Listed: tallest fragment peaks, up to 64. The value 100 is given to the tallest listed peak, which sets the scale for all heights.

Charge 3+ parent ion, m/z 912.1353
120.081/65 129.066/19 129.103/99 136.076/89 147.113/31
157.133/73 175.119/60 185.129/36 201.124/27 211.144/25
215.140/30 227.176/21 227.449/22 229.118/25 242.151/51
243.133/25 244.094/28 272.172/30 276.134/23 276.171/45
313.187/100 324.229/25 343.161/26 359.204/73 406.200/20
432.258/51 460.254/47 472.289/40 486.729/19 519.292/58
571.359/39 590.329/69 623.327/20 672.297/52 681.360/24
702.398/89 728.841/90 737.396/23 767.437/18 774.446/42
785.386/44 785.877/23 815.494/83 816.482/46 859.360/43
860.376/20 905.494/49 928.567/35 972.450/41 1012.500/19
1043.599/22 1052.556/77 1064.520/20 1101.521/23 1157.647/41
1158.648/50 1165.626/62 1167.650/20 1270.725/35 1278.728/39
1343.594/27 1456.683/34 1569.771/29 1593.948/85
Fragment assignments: imm(F) = 120.081, imm(Y) = 136.076, y1 = 175.119, int. EYL = 406.200, y4 = 432.258, b9++ = 486.729, y5 = 519.292, y6 = 590.329, b12++ = 672.297, b13++ = 728.841, y8 = 774.446, b14++ = 785.386, b8 = 859.360, y9 = 905.494, b9 = 972.450, y10 = 1052.556, b19-NH3++ = 1064.520, y11 = 1165.626, y12 = 1278.728, b12 = 1343.594, b13 = 1456.683, b14 = 1569.771
Candidates, best first:
1. HGGTVDEYLQDQLIIFMALASGISR	99%
Modifications: none; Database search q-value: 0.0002; Observed mass: 2733.384 Da
Further peaks fit a co-eluting peptide: AIQFYLEFKPLLLNDLLMVLSPR, 3+, precursor 911.86. Ions: b2 = 185.129, y2 = 272.172, b3 = 313.187, y3 = 359.204, b4 = 460.254, y4 = 472.289, y5 = 571.359, y6 = 702.398, y8 = 928.567, y9 = 1043.599, y10 = 1157.647, y11 = 1270.725, y14 = 1593.948

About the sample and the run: Recorded for this sample: strain: H9c2. Digestion: trypsin. Peptide fragmentation: HCD.